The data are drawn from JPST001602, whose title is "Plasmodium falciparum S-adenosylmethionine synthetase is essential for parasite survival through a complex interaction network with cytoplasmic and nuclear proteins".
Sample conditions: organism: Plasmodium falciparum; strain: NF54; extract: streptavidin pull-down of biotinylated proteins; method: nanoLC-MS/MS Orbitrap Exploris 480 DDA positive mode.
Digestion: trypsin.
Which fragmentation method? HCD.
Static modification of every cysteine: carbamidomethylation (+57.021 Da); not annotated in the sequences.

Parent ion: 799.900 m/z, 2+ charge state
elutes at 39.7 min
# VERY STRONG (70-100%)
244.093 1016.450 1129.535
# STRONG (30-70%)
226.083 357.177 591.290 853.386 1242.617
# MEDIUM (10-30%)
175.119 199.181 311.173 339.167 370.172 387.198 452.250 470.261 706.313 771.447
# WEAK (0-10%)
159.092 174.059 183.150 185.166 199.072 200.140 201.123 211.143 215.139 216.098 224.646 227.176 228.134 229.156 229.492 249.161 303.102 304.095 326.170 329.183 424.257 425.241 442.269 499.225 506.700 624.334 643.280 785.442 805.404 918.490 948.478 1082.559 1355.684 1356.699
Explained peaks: y1 = 175.119 | y3 = 387.198 | y5 = 591.290 | y6 = 706.313 | y7 = 853.386 | y8 = 1016.450 | y9 = 1129.535 | y10 = 1242.617 | b2 = 244.093 | b3 = 357.177 | b4 = 470.261 | y3-NH3 = 370.172 | b2-H2O = 226.083 | b3-H2O = 339.167 | b4-H2O = 452.250 | a2 = 216.098 | a3 = 329.183 | a4 = 442.269 | internal-II-CO = 199.181 | internal-NI-CO = 200.140 | internal-II = 227.176 | internal-NI = 228.134
Candidate sequences:
  ENIIIYFDGFPDR	99%
Molecular formula: C75H107N17O22; Monoisotopic mass: 1597.7777 Da; Share of listed intensity explained: 81%; Backbone bonds with an ion: 9 of 12; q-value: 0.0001; Neutral mass: 1597.785 Da